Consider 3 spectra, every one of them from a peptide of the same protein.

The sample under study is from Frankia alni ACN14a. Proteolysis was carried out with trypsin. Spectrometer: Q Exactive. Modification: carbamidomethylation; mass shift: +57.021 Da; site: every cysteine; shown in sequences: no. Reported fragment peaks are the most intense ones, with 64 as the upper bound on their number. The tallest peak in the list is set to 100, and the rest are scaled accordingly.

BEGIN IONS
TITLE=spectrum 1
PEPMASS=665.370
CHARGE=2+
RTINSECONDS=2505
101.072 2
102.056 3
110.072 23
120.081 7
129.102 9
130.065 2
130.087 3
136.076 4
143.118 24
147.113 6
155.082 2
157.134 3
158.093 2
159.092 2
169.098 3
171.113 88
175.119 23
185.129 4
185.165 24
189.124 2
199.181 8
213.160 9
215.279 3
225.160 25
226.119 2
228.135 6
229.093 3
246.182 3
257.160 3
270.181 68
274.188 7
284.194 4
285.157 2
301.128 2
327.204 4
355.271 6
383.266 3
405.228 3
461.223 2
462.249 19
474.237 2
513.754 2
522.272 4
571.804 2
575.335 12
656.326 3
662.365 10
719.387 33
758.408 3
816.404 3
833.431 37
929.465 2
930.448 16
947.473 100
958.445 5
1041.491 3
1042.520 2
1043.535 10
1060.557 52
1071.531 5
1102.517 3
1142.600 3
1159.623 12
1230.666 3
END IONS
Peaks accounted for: y1 +R (175.119), y2 +V (274.188), y3 +M (405.228), y4 +G (462.249), y5 +L (575.335), y6 +S (662.365), y7 +G (719.387), y8 +N (833.431), y9 +N (947.473), y9++ (474.237), y10 +I (1060.557), y11 +V (1159.623), y12 +A (1230.666), b2 +VA (171.113), b3 +V (270.181), b4 +I (383.266), y1-NH3 (158.093), y2-NH3 (257.160), y8-NH3 (816.404), y9-H2O (929.465), y9-NH3 (930.448), y10-NH3 (1043.535), y10-NH3++ (522.272), y11-NH3 (1142.600), y11-NH3++ (571.804), a2 (143.118), a4 (355.271), int VI-CO (185.165), int VI (213.160), int IN (228.135), int NN (229.093), int AVI (284.194), int VIN (327.204)
ID: VAVINNGSLGMVR
Posterior probability: 99%

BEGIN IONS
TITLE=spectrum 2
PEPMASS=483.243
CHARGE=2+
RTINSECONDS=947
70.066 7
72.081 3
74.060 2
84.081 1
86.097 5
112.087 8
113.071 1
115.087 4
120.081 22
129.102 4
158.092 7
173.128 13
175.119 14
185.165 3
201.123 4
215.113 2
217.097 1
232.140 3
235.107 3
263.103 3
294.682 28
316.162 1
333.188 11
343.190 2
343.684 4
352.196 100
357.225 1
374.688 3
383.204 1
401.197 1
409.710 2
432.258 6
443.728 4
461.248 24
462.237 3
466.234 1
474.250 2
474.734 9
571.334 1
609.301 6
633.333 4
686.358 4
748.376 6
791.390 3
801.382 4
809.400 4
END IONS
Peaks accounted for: y1 +R (175.119), y2 +G (232.140), y3 +T (333.188), y4 +V (432.258), y5++ +R (294.682), y6++ +D (352.196), y7++ +D (409.710), b2 +FD (263.103), y1-NH3 (158.092), y2-NH3 (215.113), y3-NH3 (316.162), y5-NH3 (571.334), y6-NH3 (686.358), y6-H2O++ (343.190), y6-NH3++ (343.684), y7-NH3 (801.382), y7-NH3++ (401.197), a2 (235.107), prec-NH3++ (474.734), int VT-CO (173.128), int VT (201.123), int RVT (357.225), immonium V (72.081), immonium T (74.060), immonium R-NH3 (112.087), immonium F (120.081)
ID: FDDRVTGR
Posterior probability: 99%

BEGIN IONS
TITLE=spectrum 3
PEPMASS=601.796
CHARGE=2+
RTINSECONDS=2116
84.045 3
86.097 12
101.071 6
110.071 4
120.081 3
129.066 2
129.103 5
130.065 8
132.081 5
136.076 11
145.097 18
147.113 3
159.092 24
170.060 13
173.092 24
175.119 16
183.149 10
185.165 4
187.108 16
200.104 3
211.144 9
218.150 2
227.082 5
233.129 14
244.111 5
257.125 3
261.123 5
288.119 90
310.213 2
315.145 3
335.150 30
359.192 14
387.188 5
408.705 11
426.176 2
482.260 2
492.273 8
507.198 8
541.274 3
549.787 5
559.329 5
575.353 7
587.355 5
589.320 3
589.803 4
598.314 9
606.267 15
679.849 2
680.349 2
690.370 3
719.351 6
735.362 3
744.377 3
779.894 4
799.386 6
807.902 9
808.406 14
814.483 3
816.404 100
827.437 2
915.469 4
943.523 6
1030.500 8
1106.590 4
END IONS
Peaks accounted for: y1 +R (175.119), y2 +C (335.150), y4 +GD (507.198), y5 +V (606.267), y6 +I (719.351), y7 +P (816.404), y7++ (408.705), y8 +V (915.469), y9 +D (1030.500), b2 +TA (173.092), b3 +D (288.119), b4 +V (387.188), a2 (145.097), a4 (359.192), int PI-CO (183.149), int PI (211.144), int VPI (310.213), int PIVGD (482.260), immonium L/I (86.097)
ID: TADVPIVGDCR
Posterior probability: 99%

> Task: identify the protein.
Acetolactate synthase (ilvI, Q0RDI6).

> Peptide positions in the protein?
FDDRVTGR (286-293), TADVPIVGDCR (318-328), VAVINNGSLGMVR (470-482).

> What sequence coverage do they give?
They cover 5% of the protein, 32 of its 595 residues.